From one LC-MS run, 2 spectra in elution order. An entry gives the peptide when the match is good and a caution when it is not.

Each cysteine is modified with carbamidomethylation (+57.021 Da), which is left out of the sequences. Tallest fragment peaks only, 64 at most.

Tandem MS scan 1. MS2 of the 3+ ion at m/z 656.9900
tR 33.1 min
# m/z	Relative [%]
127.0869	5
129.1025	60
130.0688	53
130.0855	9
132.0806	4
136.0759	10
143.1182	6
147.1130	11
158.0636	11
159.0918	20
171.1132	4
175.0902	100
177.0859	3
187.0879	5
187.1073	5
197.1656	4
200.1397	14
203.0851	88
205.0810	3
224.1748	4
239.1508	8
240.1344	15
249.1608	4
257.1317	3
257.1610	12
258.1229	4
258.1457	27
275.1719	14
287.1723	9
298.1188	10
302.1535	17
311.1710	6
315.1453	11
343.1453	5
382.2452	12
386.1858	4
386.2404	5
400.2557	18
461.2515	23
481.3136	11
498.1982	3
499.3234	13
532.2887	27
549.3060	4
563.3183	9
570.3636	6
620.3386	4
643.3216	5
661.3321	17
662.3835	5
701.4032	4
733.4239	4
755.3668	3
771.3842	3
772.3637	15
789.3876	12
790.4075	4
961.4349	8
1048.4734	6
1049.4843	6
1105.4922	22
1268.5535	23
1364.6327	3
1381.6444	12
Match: MAVSAKLYGSGDQEAWQK
Assignment confidence: confident, 99%
Intensity explained: 74%
Labelled peaks: 147.1130 y1, 275.1719 y2, 461.2515 y3, 532.2887 y4, 661.3321 y5, 789.3876 y6, 961.4349 y8, 1048.4734 y9, 1105.4922 y10, 1268.5535 y11, 1381.6444 y12, 755.3668 y13++, 203.0851 b2, 302.1535 b3, 701.4032 b7, 129.1025 y1-H2O, 130.0855 y1-NH3, 257.1610 y2-H2O, 258.1457 y2-NH3, 643.3216 y5-H2O, 771.3842 y6-H2O, 772.3637 y6-NH3, 175.0902 a2, 143.1182 AV-CO internal, 171.1132 AV internal, 187.1073 VS internal, 200.1397 AK internal, 258.1229 AW internal, 287.1723 SAK internal, 315.1453 WQ internal, 386.1858 AWQ internal, 386.2404 VSAK internal, 400.2557 SAKL internal, 136.0759 immonium Y, 159.0918 immonium W, 1049.4843 y9 isotope

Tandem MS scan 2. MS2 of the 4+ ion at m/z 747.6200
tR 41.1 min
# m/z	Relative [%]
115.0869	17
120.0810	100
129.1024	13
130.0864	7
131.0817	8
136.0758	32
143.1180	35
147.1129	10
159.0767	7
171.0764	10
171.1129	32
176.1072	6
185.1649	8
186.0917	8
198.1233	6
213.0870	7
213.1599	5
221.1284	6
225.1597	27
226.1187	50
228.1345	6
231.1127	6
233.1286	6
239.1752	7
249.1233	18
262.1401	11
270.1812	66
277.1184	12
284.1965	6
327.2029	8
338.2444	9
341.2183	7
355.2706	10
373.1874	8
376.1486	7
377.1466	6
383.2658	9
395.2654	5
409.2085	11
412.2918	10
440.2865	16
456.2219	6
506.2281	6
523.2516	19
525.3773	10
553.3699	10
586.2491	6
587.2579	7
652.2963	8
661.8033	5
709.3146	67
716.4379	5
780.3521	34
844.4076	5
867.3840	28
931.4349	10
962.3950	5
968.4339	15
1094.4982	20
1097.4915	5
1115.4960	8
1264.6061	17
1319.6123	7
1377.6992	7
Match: GLVLGIYSKEKEDDVPQFTSAGENFDK isolated at M+1
Assignment confidence: tentative, 45%
Not ruled out: GLVLGIYSKEKEDDVPQ(+0.98)FTSAGENFDK (tentative, 45%)
The 1 Da shift has two readings: isotope or deamidation.
Labelled peaks for the first candidate: 147.1129 y1, 262.1401 y2, 409.2085 y3, 523.2516 y4, 652.2963 y5, 709.3146 y6, 780.3521 y7, 867.3840 y8, 968.4339 y9, 1115.4960 y10, 171.1129 b2, 270.1812 b3, 383.2658 b4, 440.2865 b5, 553.3699 b6, 716.4379 b7, 129.1024 y1-H2O, 130.0864 y1-NH3, 506.2281 y4-NH3, 1097.4915 y10-H2O, 661.8033 y12-H2O++, 143.1180 a2, 355.2706 a4, 412.2918 a5, 525.3773 a6, 131.0817 SA-CO internal, 159.0767 SA internal, 185.1649 LV-CO internal, 198.1233 PQ-CO internal, 213.1599 LV internal, 221.1284 FT-CO internal, 226.1187 PQ internal, 231.1127 FT-H2O internal, 249.1233 FT internal, 284.1965 LGI internal, 373.1874 PQF internal, 377.1466 NFD internal, 120.0810 immonium F, 136.0758 immonium Y

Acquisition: Taxon: Homo sapiens. The digest was prepared with trypsin. Fragmentation was done with HCD.